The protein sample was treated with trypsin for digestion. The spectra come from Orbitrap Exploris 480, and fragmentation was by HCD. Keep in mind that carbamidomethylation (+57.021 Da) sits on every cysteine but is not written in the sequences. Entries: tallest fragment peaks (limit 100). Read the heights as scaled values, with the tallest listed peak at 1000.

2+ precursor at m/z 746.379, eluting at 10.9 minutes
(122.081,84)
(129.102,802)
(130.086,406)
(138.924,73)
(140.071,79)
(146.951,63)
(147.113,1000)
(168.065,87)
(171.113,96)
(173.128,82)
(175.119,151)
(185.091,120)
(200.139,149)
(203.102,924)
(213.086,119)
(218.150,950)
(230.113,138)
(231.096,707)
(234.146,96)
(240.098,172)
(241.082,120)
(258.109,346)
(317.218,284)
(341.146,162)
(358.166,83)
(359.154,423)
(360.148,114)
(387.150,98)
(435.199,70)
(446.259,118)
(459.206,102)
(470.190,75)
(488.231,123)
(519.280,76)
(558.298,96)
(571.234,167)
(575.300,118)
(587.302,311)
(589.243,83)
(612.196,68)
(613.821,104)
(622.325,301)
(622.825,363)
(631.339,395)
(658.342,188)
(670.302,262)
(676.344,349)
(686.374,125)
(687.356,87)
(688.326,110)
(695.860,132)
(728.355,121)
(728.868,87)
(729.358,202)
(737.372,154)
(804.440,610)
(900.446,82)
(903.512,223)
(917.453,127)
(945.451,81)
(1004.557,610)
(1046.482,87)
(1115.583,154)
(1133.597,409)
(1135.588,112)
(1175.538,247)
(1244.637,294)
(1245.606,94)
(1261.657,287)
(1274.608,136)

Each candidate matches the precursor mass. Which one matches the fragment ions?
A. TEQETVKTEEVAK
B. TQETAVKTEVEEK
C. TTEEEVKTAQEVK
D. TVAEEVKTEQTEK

A = TEQETVKTEEVAK. Totals of matched b and y ions: 20 for A, 5 for B, 3 for C and 2 for D.

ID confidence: almost certain, 99%
Peak labels: y1-H2O (129.102) | y1-NH3 (130.086) | y1 (147.113) | internal VA (171.113) | y2-H2O (200.139) | a2 (203.102) | b2-H2O (213.086) | y2 (218.150) | internal EQ-CO (230.113) | b2 (231.096) | internal EQ-H2O (240.098) | internal EQ (258.109) | y3 (317.218) | b3-H2O (341.146) | b3 (359.154) | internal EQE (387.150) | y4 (446.259) | internal TEEV (459.206) | b4-H2O (470.190) | internal KTEE (488.231) | y10-H2O(2+) (558.298) | b5-H2O (571.234) | y5 (575.300) | b5 (589.243) | y11-H2O(2+) (622.325) | y11-NH3(2+) (622.825) | y11(2+) (631.339) | y6-H2O (658.342) | b6-H2O (670.302) | y6 (676.344) | y12(2+) (695.860) | parent-H2O(2+) (737.372) | y7 (804.440) | y8 (903.512) | b8 (917.453) | y9 (1004.557) | b9 (1046.482) | y10-H2O (1115.583) | y10 (1133.597) | b10 (1175.538) | y11-NH3 (1244.637) | y11 (1261.657) | b11 (1274.608)